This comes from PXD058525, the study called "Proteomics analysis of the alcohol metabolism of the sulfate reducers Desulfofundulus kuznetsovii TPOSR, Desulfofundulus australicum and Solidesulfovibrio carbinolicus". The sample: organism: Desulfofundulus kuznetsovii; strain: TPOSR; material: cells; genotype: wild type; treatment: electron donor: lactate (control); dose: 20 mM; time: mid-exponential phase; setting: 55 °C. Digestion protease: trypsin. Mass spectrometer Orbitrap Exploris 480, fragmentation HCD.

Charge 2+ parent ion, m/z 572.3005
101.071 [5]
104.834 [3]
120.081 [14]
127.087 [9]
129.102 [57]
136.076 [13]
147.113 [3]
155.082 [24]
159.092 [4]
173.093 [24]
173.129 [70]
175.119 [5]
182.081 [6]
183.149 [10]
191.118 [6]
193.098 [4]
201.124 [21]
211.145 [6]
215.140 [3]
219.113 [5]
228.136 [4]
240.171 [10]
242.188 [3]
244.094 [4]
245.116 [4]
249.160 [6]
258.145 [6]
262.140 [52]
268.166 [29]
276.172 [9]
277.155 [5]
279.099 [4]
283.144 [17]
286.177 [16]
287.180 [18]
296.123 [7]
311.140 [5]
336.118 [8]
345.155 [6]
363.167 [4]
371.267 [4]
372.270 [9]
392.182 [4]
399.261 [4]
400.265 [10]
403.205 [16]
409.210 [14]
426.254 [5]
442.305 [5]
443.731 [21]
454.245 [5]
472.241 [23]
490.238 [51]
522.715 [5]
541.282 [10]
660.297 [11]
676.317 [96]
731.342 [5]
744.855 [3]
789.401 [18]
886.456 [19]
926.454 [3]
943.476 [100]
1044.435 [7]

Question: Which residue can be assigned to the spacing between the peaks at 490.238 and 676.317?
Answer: Observed 186.079, residue mass 186.079, matched to tryptophan (W).

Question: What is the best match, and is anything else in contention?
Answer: {"TVGPIWSGGNR": "99%"}

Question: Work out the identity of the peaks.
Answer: 175.119 [y1], 403.205 [y4], 490.238 [y5], 676.317 [y6], 789.401 [y7], 886.456 [y8], 443.731 [y8 2+], 943.476 [y9], 472.241 [y9 2+], 201.124 [b2], 258.145 [b3], 926.454 [y9-NH3], 173.129 [a2], 127.087 [internal-GP-CO], 155.082 [internal-GP], 183.149 [internal-PI-CO], 211.145 [internal-PI], 268.166 [internal-GPI], 454.245 [internal-GPIW], 159.092 [imm W]

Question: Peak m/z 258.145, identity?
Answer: mz=258.145; ion=b3; description=the first 3 residues (TVG), charge 1+

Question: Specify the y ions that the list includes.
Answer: y1, y4, y5, y6, y7, y8 and y9.